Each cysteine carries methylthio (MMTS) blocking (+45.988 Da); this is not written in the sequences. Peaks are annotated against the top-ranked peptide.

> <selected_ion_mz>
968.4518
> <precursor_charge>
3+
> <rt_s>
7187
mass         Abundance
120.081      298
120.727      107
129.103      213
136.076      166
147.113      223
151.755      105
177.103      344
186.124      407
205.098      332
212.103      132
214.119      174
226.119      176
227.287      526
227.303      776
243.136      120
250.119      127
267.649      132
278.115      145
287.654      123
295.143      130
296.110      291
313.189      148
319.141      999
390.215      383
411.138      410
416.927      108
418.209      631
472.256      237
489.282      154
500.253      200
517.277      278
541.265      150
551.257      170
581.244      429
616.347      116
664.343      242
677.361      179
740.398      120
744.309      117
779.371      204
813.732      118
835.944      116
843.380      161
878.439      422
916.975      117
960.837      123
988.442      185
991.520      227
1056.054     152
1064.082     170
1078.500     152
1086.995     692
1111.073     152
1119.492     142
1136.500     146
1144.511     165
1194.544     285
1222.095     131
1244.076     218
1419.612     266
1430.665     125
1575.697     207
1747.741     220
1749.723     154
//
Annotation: 147.113 (y1+); 296.110 (y2+); 411.138 (y3+); 581.244 (y5+); 744.309 (y6+); 843.380 (y7+); 1119.492 (y9+); 1419.612 (y11+); 1575.697 (y13+); 1747.741 (y15+); 1086.995 (y19++); 1144.511 (y20++); 205.098 (b2+); 319.141 (b3+); 418.209 (b4+); 517.277 (b5+); 616.347 (b6+); 129.103 (y1-H2O+); 500.253 (b5-NH3+); 177.103 (a2+); 390.215 (a4+); 489.282 (a5+); 186.124 (NV-CO internal); 214.119 (NV internal); 313.189 (NVV internal); 120.081 (imm F); 136.076 (imm Y)
Rank 1: GFNVVVDPTNLGDGVHYFEVYGIDCK (99%)
Modified residues: only the fixed ones
Theoretical neutral mass: 2902.3306 Da
Explained intensity: 54%
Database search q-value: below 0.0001
Residues the ladder does not order: G1-F2, P8-L11, G12-D13, G14-V15, H16-Y17, F18-E19, G22-I23

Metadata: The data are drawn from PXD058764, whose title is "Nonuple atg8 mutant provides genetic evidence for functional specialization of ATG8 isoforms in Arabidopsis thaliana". Organism(s): Arabidopsis thaliana. Conditions of this sample: strain: Col-0; material: seedlings, 7-day-old; extract: streptavidin pull-down of biotinylated proteins, on-bead trypsin digest. The proteins underwent trypsin digestion. MS/MS on Orbitrap Exploris 480, fragmentation by HCD.